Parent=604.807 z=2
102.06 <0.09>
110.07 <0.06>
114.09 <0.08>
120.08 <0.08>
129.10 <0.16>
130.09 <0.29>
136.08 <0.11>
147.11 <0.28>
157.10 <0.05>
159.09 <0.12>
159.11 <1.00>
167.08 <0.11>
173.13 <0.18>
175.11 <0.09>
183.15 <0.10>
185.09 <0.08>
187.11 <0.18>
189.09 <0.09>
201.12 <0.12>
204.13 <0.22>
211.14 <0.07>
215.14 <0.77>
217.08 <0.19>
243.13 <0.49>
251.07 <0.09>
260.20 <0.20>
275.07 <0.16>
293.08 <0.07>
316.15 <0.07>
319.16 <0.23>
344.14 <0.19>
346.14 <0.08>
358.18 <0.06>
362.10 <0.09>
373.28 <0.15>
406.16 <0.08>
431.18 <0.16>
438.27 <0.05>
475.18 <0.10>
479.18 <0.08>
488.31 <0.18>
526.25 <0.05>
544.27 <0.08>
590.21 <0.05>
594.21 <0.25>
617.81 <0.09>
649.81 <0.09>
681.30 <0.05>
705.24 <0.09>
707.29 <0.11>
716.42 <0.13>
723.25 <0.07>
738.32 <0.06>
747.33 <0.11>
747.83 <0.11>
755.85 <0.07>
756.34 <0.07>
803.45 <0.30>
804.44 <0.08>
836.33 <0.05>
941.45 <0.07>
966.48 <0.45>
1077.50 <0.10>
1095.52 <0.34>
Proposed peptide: IEM(+31.99)SLDDIIK (strong)
Modifications: dioxidation on M3; Formula: C51H89N11O20S; Intensity explained: 47%; Protein match: LD24793p (Ref1, Q9V3E7); Protein positions: 5-14; Neutral mass: 1207.599 Da; Stretches of unproven order: L5-D6
Peak annotations:
102.06 <0.09> (imm(E))
110.07 <0.06> (?)
114.09 <0.08> (?)
120.08 <0.08> (?)
129.10 <0.16> (y1-H2O)
130.09 <0.29> (y1-NH3)
136.08 <0.11> (?)
147.11 <0.28> (y1)
157.10 <0.05> (?)
159.09 <0.12> (?)
159.11 <1.00> (?)
167.08 <0.11> (?)
173.13 <0.18> (?)
175.11 <0.09> (?)
183.15 <0.10> (?)
185.09 <0.08> (?)
187.11 <0.18> (?)
189.09 <0.09> (?)
201.12 <0.12> (?)
204.13 <0.22> (?)
211.14 <0.07> (?)
215.14 <0.77> (a2)
217.08 <0.19> (?)
243.13 <0.49> (b2)
251.07 <0.09> (?)
260.20 <0.20> (y2)
275.07 <0.16> (?)
293.08 <0.07> (?)
316.15 <0.07> (internal SLD)
319.16 <0.23> (?)
344.14 <0.19> (internal LDD)
346.14 <0.08> (?)
358.18 <0.06> (?)
362.10 <0.09> (?)
373.28 <0.15> (y3)
406.16 <0.08> (b3)
431.18 <0.16> (internal SLDD)
438.27 <0.05> (?)
475.18 <0.10> (b4-H2O)
479.18 <0.08> (internal M(+31.99)SLD)
488.31 <0.18> (y4)
526.25 <0.05> (?)
544.27 <0.08> (?)
590.21 <0.05> (?)
594.21 <0.25> (?)
617.81 <0.09> (?)
649.81 <0.09> (?)
681.30 <0.05> (?)
705.24 <0.09> (?)
707.29 <0.11> (?)
716.42 <0.13> (y6)
723.25 <0.07> (?)
738.32 <0.06> (?)
747.33 <0.11> (?)
747.83 <0.11> (?)
755.85 <0.07> (?)
756.34 <0.07> (?)
803.45 <0.30> (y7)
804.44 <0.08> (?)
836.33 <0.05> (b7)
941.45 <0.07> (?)
966.48 <0.45> (y8)
1077.50 <0.10> (y9-H2O)
1095.52 <0.34> (y9)

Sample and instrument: This one is from Drosophila melanogaster. Proteolysis was carried out with trypsin. Instrument: Q Exactive, HCD.